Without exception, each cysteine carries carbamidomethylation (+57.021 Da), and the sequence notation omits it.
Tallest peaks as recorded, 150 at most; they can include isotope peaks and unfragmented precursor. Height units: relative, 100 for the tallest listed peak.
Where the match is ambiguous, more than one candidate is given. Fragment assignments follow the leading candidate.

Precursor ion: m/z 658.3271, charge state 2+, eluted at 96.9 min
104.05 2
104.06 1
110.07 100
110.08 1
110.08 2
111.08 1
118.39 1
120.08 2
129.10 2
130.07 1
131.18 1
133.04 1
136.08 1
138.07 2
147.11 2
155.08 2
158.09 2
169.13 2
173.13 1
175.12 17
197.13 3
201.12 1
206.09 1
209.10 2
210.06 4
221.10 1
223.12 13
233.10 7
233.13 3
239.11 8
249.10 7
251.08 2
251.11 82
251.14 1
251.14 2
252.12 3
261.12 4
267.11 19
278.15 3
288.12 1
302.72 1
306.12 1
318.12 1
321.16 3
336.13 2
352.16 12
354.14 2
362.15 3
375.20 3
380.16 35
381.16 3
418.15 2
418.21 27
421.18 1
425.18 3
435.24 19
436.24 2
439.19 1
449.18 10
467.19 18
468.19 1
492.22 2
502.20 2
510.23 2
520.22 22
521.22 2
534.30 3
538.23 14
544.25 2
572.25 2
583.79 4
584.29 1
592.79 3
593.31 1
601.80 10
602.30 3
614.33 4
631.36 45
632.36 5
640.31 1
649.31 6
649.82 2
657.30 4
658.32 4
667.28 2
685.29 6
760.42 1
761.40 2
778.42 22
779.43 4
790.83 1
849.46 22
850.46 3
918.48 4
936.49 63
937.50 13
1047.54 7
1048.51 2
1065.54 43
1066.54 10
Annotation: y1 +R = 175.12, y3 +PY = 435.24, y4 +V = 534.30, y5 +P = 631.36, y6 +F = 778.42, y7 +A = 849.46, y8 +S = 936.49, y9 +E = 1065.54, y10++ +H = 601.80, b2 +[Acetyl]-AH = 251.11, b3 +E = 380.16, b4 +S = 467.19, b5 +A = 538.23, b6 +F = 685.29, y1-NH3 = 158.09, y2-NH3 = 321.16, y3-NH3 = 418.21, y5-NH3 = 614.33, y6-NH3 = 761.40, y8-H2O = 918.48, y9-NH3 = 1048.51, y10-H2O++ = 592.79, b2-H2O = 233.10, b3-H2O = 362.15, b4-H2O = 449.18, b5-H2O = 520.22, b6-H2O = 667.28, a2 = 223.12, a3 = 352.16, a5 = 510.23, a6 = 657.30, prec-H2O++ = 649.31, prec++ = 658.32, int PV-CO = 169.13, int PV = 197.13, int PY-CO = 233.13, int HE-CO = 239.11, int HE-H2O = 249.10, int PY = 261.12, int HE = 267.11, int ESA = 288.12, int HES-H2O = 336.13, int HES = 354.14, immonium H = 110.07, immonium F = 120.08, immonium Y = 136.08, immonium H iso1 = 111.08, b2 iso1 = 252.12, b3 iso1 = 381.16, y3 iso1 = 436.24, b4 iso1 = 468.19, b5-H2O iso1 = 521.22, y10++ iso1 = 602.30, y5 iso1 = 632.36, y6 iso1 = 779.43, y7 iso1 = 850.46, y8 iso1 = 937.50, y9 iso1 = 1066.54
Possible identities:
* [Acetyl]-AHESAFPVPYR, 99%
PTMs: acetylation on the N-terminus
Calculated mass: 1314.6357 Da
Backbone bonds with an ion: 9 of 10
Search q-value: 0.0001
Species: Caenorhabditis elegans
Neutral mass: 1314.640 Da
Stretches of unproven order: P9-Y10

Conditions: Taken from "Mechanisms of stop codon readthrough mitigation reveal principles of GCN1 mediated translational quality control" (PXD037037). Species listed for the study: Caenorhabditis elegans and Homo sapiens. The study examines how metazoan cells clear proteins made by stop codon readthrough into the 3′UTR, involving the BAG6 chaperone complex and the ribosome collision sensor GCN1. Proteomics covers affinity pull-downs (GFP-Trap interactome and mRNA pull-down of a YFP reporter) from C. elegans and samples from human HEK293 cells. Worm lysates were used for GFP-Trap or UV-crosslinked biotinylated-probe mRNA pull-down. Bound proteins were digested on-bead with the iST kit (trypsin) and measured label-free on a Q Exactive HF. For digestion, trypsin was used. Data were collected with HCD fragmentation on Q Exactive HF.